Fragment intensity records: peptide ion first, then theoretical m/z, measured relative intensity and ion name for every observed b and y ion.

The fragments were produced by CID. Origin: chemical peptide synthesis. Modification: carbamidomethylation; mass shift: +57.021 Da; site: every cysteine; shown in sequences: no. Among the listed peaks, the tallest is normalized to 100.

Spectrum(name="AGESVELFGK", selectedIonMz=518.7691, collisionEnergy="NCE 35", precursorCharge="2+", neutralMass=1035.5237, mz_array=np.array([204.134, 258.108, 297.168, 345.140, 346.703, 351.203, 444.209, 454.740, 464.287, 483.251, 573.251, 593.329, 686.336, 692.398, 779.430, 833.404, 890.425, 908.472, 965.494]), intensity_array=np.array([31, 21, 2, 15, 2, 49, 26, 22, 32, 6, 11, 100, 21, 43, 81, 32, 7, 12, 6]), ann=["y(2)+", "b(3)+", "y(5)++", "b(4)+", "y(6)++", "y(3)+", "b(5)+", "y(8)++", "y(4)+", "y(9)++", "b(6)+", "y(5)+", "b(7)+", "y(6)+", "y(7)+", "b(8)+", "b(9)+", "y(8)+", "y(9)+"])

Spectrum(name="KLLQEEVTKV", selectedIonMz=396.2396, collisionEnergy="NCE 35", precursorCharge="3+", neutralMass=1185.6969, mz_array=np.array([118.086, 223.652, 242.186, 246.181, 288.174, 306.689, 347.229, 352.695, 355.270, 371.211, 416.724, 420.745, 446.297, 471.269, 473.266, 483.329, 529.808, 535.316, 575.340, 612.372, 704.383, 741.414, 840.483, 941.530]), intensity_array=np.array([2, 15, 23, 9, 6, 20, 64, 16, 24, 56, 9, 34, 100, 4, 10, 27, 2, 32, 20, 17, 5, 18, 1, 3]), ann=["y(1)+", "y(4)++", "b(2)+", "y(2)+", "y(5)++", "b(5)++", "y(3)+", "y(6)++", "b(3)+", "b(6)++", "y(7)++", "b(7)++", "y(4)+", "b(8)++", "y(8)++", "b(4)+", "y(9)++", "b(9)++", "y(5)+", "b(5)+", "y(6)+", "b(6)+", "b(7)+", "b(8)+"])

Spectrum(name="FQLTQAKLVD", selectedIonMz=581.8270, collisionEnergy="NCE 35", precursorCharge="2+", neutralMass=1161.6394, mz_array=np.array([233.113, 276.134, 346.197, 387.721, 389.218, 409.232, 444.263, 465.774, 474.292, 490.266, 508.293, 515.308, 545.329, 618.325, 673.388, 689.362, 774.436, 817.457, 887.520, 930.541, 1029.609]), intensity_array=np.array([7, 29, 2, 6, 10, 2, 1, 16, 8, 4, 5, 100, 13, 7, 8, 9, 27, 9, 48, 32, 5]), ann=["y(2)+", "b(2)+", "y(3)+", "y(7)++", "b(3)+", "b(7)++", "y(8)++", "b(8)++", "y(4)+", "b(4)+", "y(9)++", "b(9)++", "y(5)+", "b(5)+", "y(6)+", "b(6)+", "y(7)+", "b(7)+", "y(8)+", "b(8)+", "b(9)+"])

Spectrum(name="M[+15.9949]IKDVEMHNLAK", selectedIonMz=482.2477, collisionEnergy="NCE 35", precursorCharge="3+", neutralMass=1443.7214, mz_array=np.array([147.113, 218.150, 252.628, 261.127, 291.672, 331.234, 357.192, 366.683, 389.222, 421.713, 432.204, 445.277, 471.247, 500.733, 504.249, 528.761, 557.755, 582.336, 592.808, 603.317, 614.297, 649.815, 713.376, 732.360, 842.419, 863.400]), intensity_array=np.array([9, 7, 9, 18, 27, 4, 91, 7, 9, 9, 7, 36, 89, 18, 53, 36, 42, 56, 62, 16, 58, 100, 27, 51, 7, 11]), ann=["y(1)+", "y(2)+", "b(4)++", "b(2)+", "y(5)++", "y(3)+", "y(6)++", "b(6)++", "b(3)+", "y(7)++", "b(7)++", "y(4)+", "y(8)++", "b(8)++", "b(4)+", "y(9)++", "b(9)++", "y(5)+", "y(10)++", "b(5)+", "b(10)++", "b(11)++", "y(6)+", "b(6)+", "y(7)+", "b(7)+"])

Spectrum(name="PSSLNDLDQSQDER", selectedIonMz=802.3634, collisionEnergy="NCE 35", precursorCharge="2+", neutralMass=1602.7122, mz_array=np.array([272.124, 304.162, 385.208, 419.188, 499.251, 547.247, 610.263, 614.278, 634.279, 666.805, 710.321, 727.362, 753.837, 762.338, 842.389, 877.365, 970.448, 990.449, 1057.480, 1105.476, 1185.538, 1219.519, 1300.565, 1332.603, 1419.635, 1429.608, 1506.667]), intensity_array=np.array([4, 45, 6, 11, 8, 13, 4, 38, 53, 2, 18, 12, 5, 82, 52, 100, 10, 77, 4, 48, 5, 61, 57, 14, 21, 5, 4]), ann=["b(3)+", "y(2)+", "b(4)+", "y(3)+", "b(5)+", "y(4)+", "y(10)++", "b(6)+", "y(5)+", "y(11)++", "y(12)++", "b(7)+", "y(13)++", "y(6)+", "b(8)+", "y(7)+", "b(9)+", "y(8)+", "b(10)+", "y(9)+", "b(11)+", "y(10)+", "b(12)+", "y(11)+", "y(12)+", "b(13)+", "y(13)+"])

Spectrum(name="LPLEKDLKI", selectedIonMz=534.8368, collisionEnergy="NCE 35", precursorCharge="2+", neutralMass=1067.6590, mz_array=np.array([211.144, 244.658, 260.197, 324.228, 348.700, 373.281, 429.768, 453.271, 469.289, 478.295, 488.308, 581.366, 616.403, 696.393, 745.445, 809.477, 858.529, 937.572, 955.582]), intensity_array=np.array([7, 2, 7, 3, 1, 40, 8, 4, 89, 100, 3, 4, 6, 52, 9, 9, 13, 2, 5]), ann=["b(2)+", "y(4)++", "y(2)+", "b(3)+", "b(6)++", "y(3)+", "y(7)++", "b(4)+", "b(8)++", "y(8)++", "y(4)+", "b(5)+", "y(5)+", "b(6)+", "y(6)+", "b(7)+", "y(7)+", "b(8)+", "y(8)+"])

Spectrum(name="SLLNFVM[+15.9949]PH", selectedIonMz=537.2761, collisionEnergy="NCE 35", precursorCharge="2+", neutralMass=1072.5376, mz_array=np.array([156.077, 201.123, 253.130, 314.207, 380.676, 400.165, 428.250, 437.218, 493.760, 499.233, 575.319, 646.302, 674.387, 760.345, 821.423, 873.429]), intensity_array=np.array([5, 28, 29, 22, 2, 65, 29, 94, 4, 100, 37, 47, 30, 74, 25, 39]), ann=["y(1)+", "b(2)+", "y(2)+", "b(3)+", "y(6)++", "y(3)+", "b(4)+", "y(7)++", "y(8)++", "y(4)+", "b(5)+", "y(5)+", "b(6)+", "y(6)+", "b(7)+", "y(7)+"])

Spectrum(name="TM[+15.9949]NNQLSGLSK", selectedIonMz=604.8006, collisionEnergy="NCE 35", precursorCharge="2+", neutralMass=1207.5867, mz_array=np.array([234.145, 249.090, 347.229, 363.133, 404.250, 477.176, 480.759, 491.282, 554.277, 718.319, 732.425, 805.351, 846.468, 862.372, 960.511, 975.456, 1062.488, 1107.546]), intensity_array=np.array([26, 21, 6, 4, 37, 9, 3, 71, 15, 12, 17, 4, 22, 2, 100, 14, 5, 1]), ann=["y(2)+", "b(2)+", "y(3)+", "b(3)+", "y(4)+", "b(4)+", "y(9)++", "y(5)+", "y(10)++", "b(6)+", "y(7)+", "b(7)+", "y(8)+", "b(8)+", "y(9)+", "b(9)+", "b(10)+", "y(10)+"])

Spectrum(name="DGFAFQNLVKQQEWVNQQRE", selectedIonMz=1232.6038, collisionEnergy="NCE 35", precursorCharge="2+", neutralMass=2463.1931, mz_array=np.array([391.161, 432.220, 560.279, 666.288, 674.322, 773.390, 780.331, 893.415, 899.963, 959.469, 963.993, 992.484, 1037.527, 1073.045, 1088.512, 1120.579, 1146.580, 1159.077, 1175.090, 1216.571, 1248.637, 1344.629, 1376.696, 1472.724, 1505.738, 1571.792, 1684.877, 1691.818, 1790.886, 1798.919, 1904.929, 1926.978]), intensity_array=np.array([1, 2, 3, 2, 16, 9, 2, 5, 3, 26, 3, 5, 9, 6, 13, 2, 3, 10, 100, 13, 3, 26, 2, 38, 6, 18, 6, 1, 4, 6, 2, 2]), ann=["b(4)+", "y(3)+", "y(4)+", "b(6)+", "y(5)+", "y(6)+", "b(7)+", "b(8)+", "y(14)++", "y(7)+", "y(15)++", "b(9)+", "y(16)++", "y(17)++", "y(8)+", "b(10)+", "y(18)++", "b(19)++", "y(19)++", "y(9)+", "b(11)+", "y(10)+", "b(12)+", "y(11)+", "b(13)+", "y(12)+", "y(13)+", "b(14)+", "b(15)+", "y(14)+", "b(16)+", "y(15)+"])

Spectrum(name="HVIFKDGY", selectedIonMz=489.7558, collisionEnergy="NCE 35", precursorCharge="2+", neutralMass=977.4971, mz_array=np.array([182.081, 237.135, 239.103, 241.616, 350.219, 354.130, 370.708, 399.219, 482.225, 497.287, 625.382, 629.293, 740.409, 742.377, 797.430, 841.445]), intensity_array=np.array([6, 50, 2, 1, 7, 1, 8, 16, 16, 3, 4, 17, 2, 100, 4, 18]), ann=["y(1)+", "b(2)+", "y(2)+", "y(4)++", "b(3)+", "y(3)+", "b(6)++", "b(7)++", "y(4)+", "b(4)+", "b(5)+", "y(5)+", "b(6)+", "y(6)+", "b(7)+", "y(7)+"])

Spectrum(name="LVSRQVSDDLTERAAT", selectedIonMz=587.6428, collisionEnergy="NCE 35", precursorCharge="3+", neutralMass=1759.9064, mz_array=np.array([209.624, 213.160, 300.192, 324.669, 342.214, 381.211, 385.730, 418.241, 443.243, 456.293, 496.238, 500.757, 539.754, 547.283, 557.299, 607.822, 648.331, 653.318, 672.344, 683.420, 731.368, 750.394, 761.415, 770.452, 774.884, 785.913, 821.431, 824.418, 876.442, 885.479, 991.469, 1000.506, 1078.501, 1113.590]), intensity_array=np.array([2, 8, 2, 2, 4, 6, 5, 3, 7, 2, 5, 14, 9, 15, 30, 8, 32, 1, 3, 12, 2, 5, 10, 13, 100, 20, 79, 6, 4, 2, 5, 8, 3, 2]), ann=["y(4)++", "b(2)+", "b(3)+", "y(6)++", "b(6)++", "y(7)++", "b(7)++", "y(4)+", "b(8)++", "b(4)+", "y(9)++", "b(9)++", "y(10)++", "y(5)+", "b(10)++", "b(11)++", "y(6)+", "y(12)++", "b(12)++", "b(6)+", "y(13)++", "b(13)++", "y(7)+", "b(7)+", "y(14)++", "b(14)++", "b(15)++", "y(15)++", "y(8)+", "b(8)+", "y(9)+", "b(9)+", "y(10)+", "b(10)+"])

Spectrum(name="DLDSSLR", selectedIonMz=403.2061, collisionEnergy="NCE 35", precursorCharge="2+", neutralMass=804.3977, mz_array=np.array([175.119, 229.118, 288.203, 344.145, 345.693, 375.235, 431.177, 462.267, 577.294]), intensity_array=np.array([2, 40, 3, 13, 2, 16, 3, 22, 100]), ann=["y(1)+", "b(2)+", "y(2)+", "b(3)+", "y(6)++", "y(3)+", "b(4)+", "y(4)+", "y(5)+"])